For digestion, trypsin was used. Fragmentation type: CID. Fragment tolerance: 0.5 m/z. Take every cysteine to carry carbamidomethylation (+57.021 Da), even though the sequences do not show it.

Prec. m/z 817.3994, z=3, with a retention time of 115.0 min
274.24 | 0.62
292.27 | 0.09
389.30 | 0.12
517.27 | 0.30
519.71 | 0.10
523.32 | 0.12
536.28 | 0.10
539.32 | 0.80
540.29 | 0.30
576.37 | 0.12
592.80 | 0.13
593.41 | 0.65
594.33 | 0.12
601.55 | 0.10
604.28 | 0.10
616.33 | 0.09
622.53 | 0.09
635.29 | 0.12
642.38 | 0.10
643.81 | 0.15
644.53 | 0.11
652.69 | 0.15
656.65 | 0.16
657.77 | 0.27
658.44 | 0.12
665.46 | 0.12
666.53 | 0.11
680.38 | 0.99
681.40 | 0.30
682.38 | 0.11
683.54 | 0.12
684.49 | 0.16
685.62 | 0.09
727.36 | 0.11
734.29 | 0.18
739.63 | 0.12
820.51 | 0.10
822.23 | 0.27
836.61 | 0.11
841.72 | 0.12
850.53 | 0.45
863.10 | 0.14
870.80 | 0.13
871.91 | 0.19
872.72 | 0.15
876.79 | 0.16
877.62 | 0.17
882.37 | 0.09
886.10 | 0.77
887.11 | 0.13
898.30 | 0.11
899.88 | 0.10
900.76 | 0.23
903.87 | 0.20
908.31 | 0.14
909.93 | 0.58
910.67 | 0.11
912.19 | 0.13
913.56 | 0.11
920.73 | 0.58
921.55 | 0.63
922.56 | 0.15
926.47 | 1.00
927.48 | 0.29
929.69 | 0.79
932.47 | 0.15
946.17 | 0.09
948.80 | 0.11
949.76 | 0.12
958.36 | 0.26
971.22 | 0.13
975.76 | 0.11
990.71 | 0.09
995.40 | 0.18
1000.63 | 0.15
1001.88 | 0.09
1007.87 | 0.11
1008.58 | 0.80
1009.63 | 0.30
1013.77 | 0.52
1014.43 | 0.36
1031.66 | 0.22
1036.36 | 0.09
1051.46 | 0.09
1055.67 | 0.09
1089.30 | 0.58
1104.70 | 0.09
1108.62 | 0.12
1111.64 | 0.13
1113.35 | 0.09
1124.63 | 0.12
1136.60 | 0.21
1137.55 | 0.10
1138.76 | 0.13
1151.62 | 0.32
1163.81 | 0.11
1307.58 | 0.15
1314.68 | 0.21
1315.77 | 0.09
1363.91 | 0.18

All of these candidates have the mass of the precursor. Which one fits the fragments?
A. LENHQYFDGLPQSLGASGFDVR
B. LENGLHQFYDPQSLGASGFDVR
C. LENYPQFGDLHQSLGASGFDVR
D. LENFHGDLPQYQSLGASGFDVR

It is D, LENFHGDLPQYQSLGASGFDVR. How many b and y ions does each candidate match? 21 for A, 19 for B, 20 for C and 23 for D.

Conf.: very strong, 99%
Peak annotations: 274.24 y2+ | 389.30 y3+ | 536.28 y4+ | 576.37 y5-NH3+ or b10++ | 593.41 y5+ | 594.33 y5+ isotope | 657.77 b11++ | 680.38 y6+ | 681.40 y6+ isotope | 822.23 b14++ | 850.53 b15++ | 886.10 b16++ | 920.73 b17-H2O++ | 921.55 y9+ | 922.56 y9+ isotope | 926.47 b8+ | 927.48 b8+ isotope | 929.69 b17++ | 1008.58 y10+ | 1009.63 y10+ isotope | 1031.66 b19++ | 1089.30 b20++ | 1104.70 y20++ | 1136.60 y11+ | 1137.55 y11+ isotope | 1138.76 b21++ | 1151.62 b10+ | 1314.68 b11+ | 1315.77 b11+ isotope